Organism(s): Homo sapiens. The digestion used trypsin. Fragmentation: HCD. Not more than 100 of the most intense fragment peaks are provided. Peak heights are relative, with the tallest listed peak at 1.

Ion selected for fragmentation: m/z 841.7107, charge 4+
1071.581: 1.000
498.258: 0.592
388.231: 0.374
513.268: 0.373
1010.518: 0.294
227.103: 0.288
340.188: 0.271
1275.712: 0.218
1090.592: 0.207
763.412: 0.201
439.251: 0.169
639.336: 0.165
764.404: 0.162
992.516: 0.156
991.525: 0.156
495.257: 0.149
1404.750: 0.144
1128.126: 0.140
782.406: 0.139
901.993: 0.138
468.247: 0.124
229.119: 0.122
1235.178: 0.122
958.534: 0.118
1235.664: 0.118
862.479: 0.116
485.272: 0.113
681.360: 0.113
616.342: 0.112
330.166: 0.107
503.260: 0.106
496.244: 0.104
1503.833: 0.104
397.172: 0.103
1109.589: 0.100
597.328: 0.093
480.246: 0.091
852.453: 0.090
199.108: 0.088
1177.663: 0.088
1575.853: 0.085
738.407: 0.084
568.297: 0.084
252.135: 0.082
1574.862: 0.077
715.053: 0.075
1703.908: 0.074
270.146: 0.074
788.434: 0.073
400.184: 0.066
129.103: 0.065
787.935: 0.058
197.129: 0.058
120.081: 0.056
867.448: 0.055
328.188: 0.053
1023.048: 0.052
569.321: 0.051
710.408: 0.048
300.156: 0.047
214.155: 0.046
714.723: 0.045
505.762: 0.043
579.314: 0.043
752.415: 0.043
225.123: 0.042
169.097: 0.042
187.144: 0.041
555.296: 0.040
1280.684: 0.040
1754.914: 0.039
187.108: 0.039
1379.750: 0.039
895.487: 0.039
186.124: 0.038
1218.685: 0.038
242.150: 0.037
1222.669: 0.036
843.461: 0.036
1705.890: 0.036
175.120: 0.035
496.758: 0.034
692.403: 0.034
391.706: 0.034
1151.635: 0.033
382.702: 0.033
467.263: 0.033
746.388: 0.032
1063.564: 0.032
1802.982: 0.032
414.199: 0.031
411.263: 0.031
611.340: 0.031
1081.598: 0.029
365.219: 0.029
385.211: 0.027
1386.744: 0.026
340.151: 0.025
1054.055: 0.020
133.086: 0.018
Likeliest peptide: QLDGVPATIDVLPEIVEAVEGKVEVFLDGGVR [very high, 99%]
PTMs: none
Formula: C151H247N37O49
Monoisotopic mass: 3362.7973 Da
Precursor error: +4.9 ppm
Bond coverage: 26 of 31
Taxon: Homo sapiens
Peak assignments:
mz,ion
120.081,Imm-F
169.097,internal-PA
175.120,y(1)
186.124,internal-GK
197.129,internal-VP
199.108,internal-PE-CO
214.155,a(2)
225.123,b(2)-NH3
227.103,internal-PE
229.119,internal-LD
242.150,b(2)
252.135,y(5)^2
270.146,internal-PAT
300.156,internal-VEA
328.188,internal-IDV
330.166,internal-TID
340.151,b(3)-NH3
340.188,internal-LPE
385.211,internal-LDGV
388.231,y(4)
397.172,b(4)-NH3
414.199,b(4)
485.272,a(5)
495.257,b(5)-H2O
496.244,b(5)-NH3
498.258,internal-PATID
503.260,y(5)
513.268,b(5)
568.297,internal-PEIVE
597.328,internal-PATIDV
616.342,y(6)
639.336,internal-PEIVEA
681.360,b(7)
714.723,y(20)^3
715.053,y(20)^3 13C
746.388,y(7)-NH3
752.415,y(14)^2
763.412,y(7)
764.404,b(8)-H2O
782.406,b(8)
787.935,y(15)^2
788.434,y(15)^2 13C
843.461,y(16)-H2O^2
852.453,y(16)^2
862.479,y(8)
895.487,b(9)
901.993,y(17)^2
958.534,y(18)^2
991.525,y(9)
992.516,b(10)-H2O
1010.518,b(10)
1023.048,y(19)^2
1071.581,y(20)^2
1081.598,a(11)
1090.592,y(10)
1109.589,b(11)
1128.126,y(21)^2
1177.663,y(22)^2
1218.685,y(11)
1222.669,b(12)
1235.178,y(23)^2
1275.712,y(12)
1386.744,y(13)-H2O
1404.750,y(13)
1503.833,y(14)
1574.862,y(15)
1575.853,y(15) 13C
1703.908,y(16)
1802.982,y(17)